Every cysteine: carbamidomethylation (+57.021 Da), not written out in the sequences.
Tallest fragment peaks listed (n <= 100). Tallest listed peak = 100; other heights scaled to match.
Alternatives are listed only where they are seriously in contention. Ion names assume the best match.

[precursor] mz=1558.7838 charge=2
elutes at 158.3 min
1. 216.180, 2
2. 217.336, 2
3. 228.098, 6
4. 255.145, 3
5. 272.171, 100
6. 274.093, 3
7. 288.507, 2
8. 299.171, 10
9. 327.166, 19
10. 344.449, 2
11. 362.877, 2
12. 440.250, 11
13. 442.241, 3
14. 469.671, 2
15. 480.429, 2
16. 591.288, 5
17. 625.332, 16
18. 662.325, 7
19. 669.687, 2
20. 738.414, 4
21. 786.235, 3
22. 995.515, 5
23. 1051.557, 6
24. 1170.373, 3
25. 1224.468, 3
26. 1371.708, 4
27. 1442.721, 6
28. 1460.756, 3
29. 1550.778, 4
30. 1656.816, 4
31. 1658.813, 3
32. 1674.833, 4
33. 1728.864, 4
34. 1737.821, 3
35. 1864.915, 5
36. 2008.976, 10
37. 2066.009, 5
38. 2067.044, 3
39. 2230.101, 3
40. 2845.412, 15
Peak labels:
m/z 272.171: y2+ +PR
m/z 591.288: y5+ +GFD
m/z 662.325: y6+ +A
m/z 1051.557: y9+ +YLL
m/z 1442.721: y12+ +IYD
m/z 1656.816: y14+ +VD
m/z 1864.915: y16+ +HA
m/z 2008.976: y18+ +GS
m/z 228.098: b2+ +(+42.01)-AN
m/z 327.166: b3+ +V
m/z 440.250: b4+ +L
m/z 625.332: b6+ +QG
m/z 738.414: b7+ +I
m/z 995.515: b9+ +QE
m/z 1460.756: b14+
m/z 1674.833: b16+ +VD
m/z 2066.009: b19+ +IYD
m/z 2845.412: b26+
m/z 255.145: y2-NH3+
m/z 1371.708: b13-H2O+
m/z 299.171: a3+
Proposed sequence: (+42.01)-ANVLQGIQEIGSHAVDIYDYLLAGFDPR [99%]
Formula: C141H214N36O44; Calculated mass: 3115.5615 Da; Matched intensity: 82%; Cleavages seen: 14 of 27; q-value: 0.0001

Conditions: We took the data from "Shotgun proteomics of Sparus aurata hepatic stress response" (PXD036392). Species of origin: Sparus aurata. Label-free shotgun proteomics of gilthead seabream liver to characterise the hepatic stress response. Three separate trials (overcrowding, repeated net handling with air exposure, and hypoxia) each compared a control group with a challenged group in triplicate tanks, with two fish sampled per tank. The sample: material: liver; trial: net handling; time: 45 days. The protein sample was treated with trypsin for digestion. Tandem mass spectra were obtained on Q Exactive.